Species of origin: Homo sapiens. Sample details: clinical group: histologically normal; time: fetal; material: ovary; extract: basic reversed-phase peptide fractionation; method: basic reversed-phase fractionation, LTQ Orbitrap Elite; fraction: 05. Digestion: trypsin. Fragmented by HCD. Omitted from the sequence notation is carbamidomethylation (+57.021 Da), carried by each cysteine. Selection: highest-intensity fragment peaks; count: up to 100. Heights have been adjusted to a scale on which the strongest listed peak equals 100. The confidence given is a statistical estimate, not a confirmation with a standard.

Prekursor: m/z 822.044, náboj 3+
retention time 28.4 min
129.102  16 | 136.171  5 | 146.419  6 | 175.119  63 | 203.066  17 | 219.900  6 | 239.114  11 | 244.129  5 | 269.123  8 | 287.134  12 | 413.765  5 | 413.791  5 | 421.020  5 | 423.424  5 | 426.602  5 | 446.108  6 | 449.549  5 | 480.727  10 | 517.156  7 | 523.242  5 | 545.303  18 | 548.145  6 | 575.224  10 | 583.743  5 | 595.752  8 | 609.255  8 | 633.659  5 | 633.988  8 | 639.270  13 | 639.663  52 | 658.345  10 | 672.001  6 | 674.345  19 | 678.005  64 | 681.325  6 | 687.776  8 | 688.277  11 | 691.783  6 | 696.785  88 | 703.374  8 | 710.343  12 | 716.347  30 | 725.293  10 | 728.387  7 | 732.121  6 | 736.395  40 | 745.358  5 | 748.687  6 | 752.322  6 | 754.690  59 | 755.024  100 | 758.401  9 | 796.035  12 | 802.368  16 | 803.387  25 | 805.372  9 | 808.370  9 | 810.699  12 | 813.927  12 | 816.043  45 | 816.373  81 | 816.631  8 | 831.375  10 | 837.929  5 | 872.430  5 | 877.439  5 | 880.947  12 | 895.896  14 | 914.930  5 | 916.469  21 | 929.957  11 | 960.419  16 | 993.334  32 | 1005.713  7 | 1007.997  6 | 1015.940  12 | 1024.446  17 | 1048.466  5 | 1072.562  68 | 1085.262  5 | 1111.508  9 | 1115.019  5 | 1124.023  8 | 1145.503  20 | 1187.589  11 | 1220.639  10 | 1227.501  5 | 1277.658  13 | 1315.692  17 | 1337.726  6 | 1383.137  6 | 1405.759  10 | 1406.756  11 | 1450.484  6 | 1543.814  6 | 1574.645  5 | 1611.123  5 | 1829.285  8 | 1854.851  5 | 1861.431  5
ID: SDDDDRSSDRKDGVLEEQIER
Reliability: very high
PTMs: none
Elemental formula: C96H158N32O44
Source protein: Nuclear cap-binding protein subunit 1 (NCBP1, Q09161)
Location: 674-694
Species: Homo sapiens
Measured neutral mass: 2463.110 Da
Assigned peaks:
ion	m/z
y1	175.119
b2	203.066
KD internal	244.129
y2-NH3	287.134
y4	545.303
b5	548.145
b10^2+	575.224
b11^2+	639.270
y11^2+	658.345
y5	674.345
b12-H2O^2+	687.776
b12-NH3^2+	688.277
b12^2+	696.785
y18^3+	716.347
b13^2+	725.293
y12^2+	736.395
y19^3+	754.690
y19^3+ isotope	755.024
y6	803.387
p-H2O^3+	816.043
p-NH3^3+	816.373
b15^2+	831.375
y15-NH3^2+	872.430
y15^2+	880.947
b16^2+	895.896
y7	916.469
b17^2+	960.419
b9	993.334
y17-NH3^2+	1007.997
b18-NH3^2+	1015.940
b18^2+	1024.446
y9	1072.562
b20^2+	1145.503
y10	1187.589
y11	1315.692